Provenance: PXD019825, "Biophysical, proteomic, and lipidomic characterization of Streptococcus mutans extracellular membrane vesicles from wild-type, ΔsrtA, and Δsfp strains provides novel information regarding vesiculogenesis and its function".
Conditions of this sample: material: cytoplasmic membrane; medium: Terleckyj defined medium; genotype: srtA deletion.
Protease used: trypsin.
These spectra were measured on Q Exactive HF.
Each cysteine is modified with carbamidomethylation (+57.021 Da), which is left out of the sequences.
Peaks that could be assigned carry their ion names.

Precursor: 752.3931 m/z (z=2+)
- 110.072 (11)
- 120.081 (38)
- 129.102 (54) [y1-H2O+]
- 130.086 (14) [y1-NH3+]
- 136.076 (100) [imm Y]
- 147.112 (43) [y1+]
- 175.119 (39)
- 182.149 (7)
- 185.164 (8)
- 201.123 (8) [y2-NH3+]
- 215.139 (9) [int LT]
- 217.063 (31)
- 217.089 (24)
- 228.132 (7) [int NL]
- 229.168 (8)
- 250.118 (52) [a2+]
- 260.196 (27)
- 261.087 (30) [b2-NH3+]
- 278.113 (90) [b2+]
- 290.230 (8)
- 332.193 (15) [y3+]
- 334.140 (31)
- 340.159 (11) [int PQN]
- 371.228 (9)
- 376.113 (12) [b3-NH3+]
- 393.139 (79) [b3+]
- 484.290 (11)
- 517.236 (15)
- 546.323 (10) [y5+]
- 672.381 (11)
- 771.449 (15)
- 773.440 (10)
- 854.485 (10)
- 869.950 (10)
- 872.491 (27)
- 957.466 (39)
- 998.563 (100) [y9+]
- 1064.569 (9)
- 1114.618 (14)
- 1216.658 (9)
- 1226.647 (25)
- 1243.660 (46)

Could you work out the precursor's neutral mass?
From (m/z − 1.00728) × 2 we get 1502.772 Da.

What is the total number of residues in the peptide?
13 residues long.

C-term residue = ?
Lysine (K).

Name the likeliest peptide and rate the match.
1. NYDLPQNLTINAK, 99%

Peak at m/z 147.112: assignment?
m/z 147.112 corresponds to y1+, i.e. the last residue (K), charge 1+.

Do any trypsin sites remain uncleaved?
No missed sites.

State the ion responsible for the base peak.
That peak, m/z 998.563, is y9+: the last 9 residues (PQNLTINAK), charge 1+.

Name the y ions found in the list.
y1, y3, y5 and y9.